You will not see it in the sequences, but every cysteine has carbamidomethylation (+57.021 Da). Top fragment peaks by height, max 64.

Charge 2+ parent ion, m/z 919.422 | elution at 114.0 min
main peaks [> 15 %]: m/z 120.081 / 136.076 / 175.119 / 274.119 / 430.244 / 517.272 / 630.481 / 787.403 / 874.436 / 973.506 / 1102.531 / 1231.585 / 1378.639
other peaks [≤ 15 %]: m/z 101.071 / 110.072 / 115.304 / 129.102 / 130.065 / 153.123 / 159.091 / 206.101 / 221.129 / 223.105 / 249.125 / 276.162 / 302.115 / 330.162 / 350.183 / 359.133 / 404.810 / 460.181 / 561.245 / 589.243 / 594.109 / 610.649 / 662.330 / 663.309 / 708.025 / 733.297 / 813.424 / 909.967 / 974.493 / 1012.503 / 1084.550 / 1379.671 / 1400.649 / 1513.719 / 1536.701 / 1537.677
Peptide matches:
#1 DWGTFEEVSGNVSPGTR - 99%
Modified residues: none
Monoisotopic mass: 1836.8279 Da
Explained intensity: 65%
Bond coverage: 12 of 16
Species: Homo sapiens
Peak assignments: 120.08 (imm(F)), 159.09 (imm(W)), 175.12 (y1), 221.13 (internal-TF-CO), 249.13 (internal-TF), 274.12 (a2), 276.16 (y2), 302.12 (b2), 359.13 (b3), 430.24 (y4), 460.18 (b4), 517.27 (y5), 589.24 (b5-H2O), 787.40 (y8), 874.44 (y9), 973.51 (y10), 1084.55 (y11-H2O), 1102.53 (y11), 1231.59 (y12), 1378.64 (y13), 1536.70 (y15)

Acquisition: The specimen is from Homo sapiens. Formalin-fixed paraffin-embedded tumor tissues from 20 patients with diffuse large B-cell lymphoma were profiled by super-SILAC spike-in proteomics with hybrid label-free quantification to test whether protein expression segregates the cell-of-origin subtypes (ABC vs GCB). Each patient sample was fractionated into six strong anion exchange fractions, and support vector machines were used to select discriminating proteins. Experimental condition: material: formalin-fixed paraffin-embedded tumor tissue; clinical group: diffuse large B-cell lymphoma; mixed: patient tumor and super-SILAC cell line standard; extract: tryptic peptides, strong anion exchange fractionation. The fragments were produced by HCD.